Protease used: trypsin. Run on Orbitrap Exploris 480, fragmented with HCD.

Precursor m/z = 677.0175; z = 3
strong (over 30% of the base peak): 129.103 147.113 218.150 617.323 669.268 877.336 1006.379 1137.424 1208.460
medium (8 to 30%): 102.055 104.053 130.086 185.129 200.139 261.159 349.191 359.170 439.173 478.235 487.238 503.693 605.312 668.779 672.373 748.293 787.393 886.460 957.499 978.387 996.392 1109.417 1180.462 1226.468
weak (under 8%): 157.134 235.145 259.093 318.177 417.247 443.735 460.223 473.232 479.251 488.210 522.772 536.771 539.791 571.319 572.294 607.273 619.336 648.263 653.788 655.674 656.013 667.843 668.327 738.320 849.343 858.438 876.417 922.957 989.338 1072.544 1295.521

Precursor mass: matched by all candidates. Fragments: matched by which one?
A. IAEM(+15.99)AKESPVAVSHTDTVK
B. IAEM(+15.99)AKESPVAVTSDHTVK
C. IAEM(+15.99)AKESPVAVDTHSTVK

C fits best. b and y ions with a match: 14 for A, 14 for B and 16 for C.

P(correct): 99%
Interpreted peaks: {"102.06": "imm(E)", "104.05": "imm(M)", "129.10": "y1-H2O", "130.09": "y1-NH3", "147.11": "y1", "157.13": "a2", "185.13": "b2", "443.74": "y8²⁺", "478.24": "b9-H2O²⁺", "479.25": "y9²⁺", "487.24": "b9²⁺", "536.77": "b10²⁺", "571.32": "y5", "572.29": "b11²⁺", "672.37": "y6", "787.39": "y7", "858.44": "y16²⁺", "876.42": "b8", "886.46": "y8", "922.96": "y17²⁺", "957.50": "y9", "1072.54": "b10"}